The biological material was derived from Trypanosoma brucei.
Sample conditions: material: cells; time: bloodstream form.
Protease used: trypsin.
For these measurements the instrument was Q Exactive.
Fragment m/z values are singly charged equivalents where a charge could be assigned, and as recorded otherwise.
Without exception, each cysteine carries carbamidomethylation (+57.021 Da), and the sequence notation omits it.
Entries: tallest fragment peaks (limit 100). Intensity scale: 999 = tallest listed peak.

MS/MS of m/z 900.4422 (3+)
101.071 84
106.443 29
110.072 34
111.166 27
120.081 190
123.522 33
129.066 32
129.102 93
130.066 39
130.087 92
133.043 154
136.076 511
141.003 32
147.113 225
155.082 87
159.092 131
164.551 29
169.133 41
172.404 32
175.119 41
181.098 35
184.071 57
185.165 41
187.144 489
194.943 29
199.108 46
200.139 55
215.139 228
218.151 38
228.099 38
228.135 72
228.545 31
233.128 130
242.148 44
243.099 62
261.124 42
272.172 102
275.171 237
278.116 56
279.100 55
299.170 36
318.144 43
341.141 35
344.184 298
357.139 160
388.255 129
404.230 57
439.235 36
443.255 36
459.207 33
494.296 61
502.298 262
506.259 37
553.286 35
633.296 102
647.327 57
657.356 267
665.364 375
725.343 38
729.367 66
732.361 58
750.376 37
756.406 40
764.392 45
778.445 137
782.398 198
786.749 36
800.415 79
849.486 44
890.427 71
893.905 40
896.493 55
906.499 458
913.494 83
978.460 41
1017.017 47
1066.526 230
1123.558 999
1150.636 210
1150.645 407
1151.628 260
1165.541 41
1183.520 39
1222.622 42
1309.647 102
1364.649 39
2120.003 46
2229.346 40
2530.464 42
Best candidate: TLEVGAGTAIGPYCSVGCGALYNLGAK (prob. 0.99)
Modified residues: only the fixed ones
Formula: C117H187N31O38S2
Calculated mass: 2698.3095 Da
Precursor mass error: -1.7 ppm
Intensity explained: 63%
Bonds covered: 19 of 26
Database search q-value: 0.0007
Organism: Trypanosoma brucei
Neutral mass: 2698.305 Da
Residues whose order the peaks leave open: T1-L2, G5-T8, G11-C14
Ion assignments:
internal GA-28 101.071
internal GA 129.066
y1-18 129.102
y1-17 130.087
imm C(cam) 133.043
imm Y 136.076
y1 147.113
internal GP 155.082
a2 187.144
y2-18 200.139
b2 215.139
y2 218.151
internal NL 228.135
internal PY-28 233.128
internal AIG 242.148
internal PY 261.124
y3 275.171
internal GPY 318.144
b3 344.184
y4 388.255
b4 443.255
y5 502.298
y6 665.364
b8 729.367
y7 778.445
b9-18 782.398
b9 800.415
y8 849.486
y17(2+) 893.905
y9 906.499
b10 913.494
y10 1066.526
y11 1123.558
y12 1222.622
y13 1309.647